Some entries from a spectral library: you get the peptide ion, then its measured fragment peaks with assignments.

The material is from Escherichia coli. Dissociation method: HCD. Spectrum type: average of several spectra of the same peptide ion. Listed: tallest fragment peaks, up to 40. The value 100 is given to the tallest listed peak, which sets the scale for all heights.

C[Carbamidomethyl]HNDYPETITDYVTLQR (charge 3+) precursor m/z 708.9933
120.081 12
129.103 8
136.076 63 Y immonium
147.113 12
169.134 9
173.129 23 int VT-28
175.119 37 y1
185.129 8
187.144 24
197.128 9
199.108 11 int PE-28
201.124 14 int VT
217.082 13 int TD
227.103 31 int PE
251.103 9
262.141 17
286.151 13 y2-17
298.097 35 b2
303.178 19 y2
310.140 44 int PET-18
328.151 23 int PET
380.146 12 int TDY
412.138 8 b3
416.262 22 y3
500.186 16 b8-18^2
509.190 11 b8^2
517.310 78 y4
527.168 33 b4
616.378 57 y5
662.236 23 a5
673.207 10 b5-17
690.231 100 b5
779.445 61 y6
858.472 16
894.469 53 y7
916.325 19 b7
995.519 80 y8
999.364 30 b8-18
1017.376 19 b8
1108.601 9 y9
Confidence: very strong

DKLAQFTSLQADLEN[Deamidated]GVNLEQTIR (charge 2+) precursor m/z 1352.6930
226.119 5 b2-18
244.129 7 b2
339.203 9 b3-18
357.213 7 b3
389.251 8 y3
428.252 9 b4
517.310 16 y4
539.283 6 b5-17
556.309 9 b5
646.352 11 y5
703.378 14 b6
759.438 7 y6
786.414 5 b7-18
804.425 12 b7
873.475 18 y7
891.455 9 b8
972.546 5 y8
986.531 6 b9-18
1004.541 15 b9
1029.568 100 y9
1132.600 13 b10
1144.597 48 y10
1203.635 9 b11
1273.640 19 y11
1295.183 8 y23^2
1318.663 15 b12
1343.691 13 precursor-18^2
1344.184 28 precursor-17^2
1386.724 27 y12
1431.749 6 b13
1501.751 21 y13
1560.793 12 b14
1572.788 30 y14
1675.819 21 b15
1683.824 10 y15-17
1700.849 23 y15
1813.933 12 y16
1900.970 18 y17
2002.020 18 y18
2149.083 13 y19
Confidence: very strong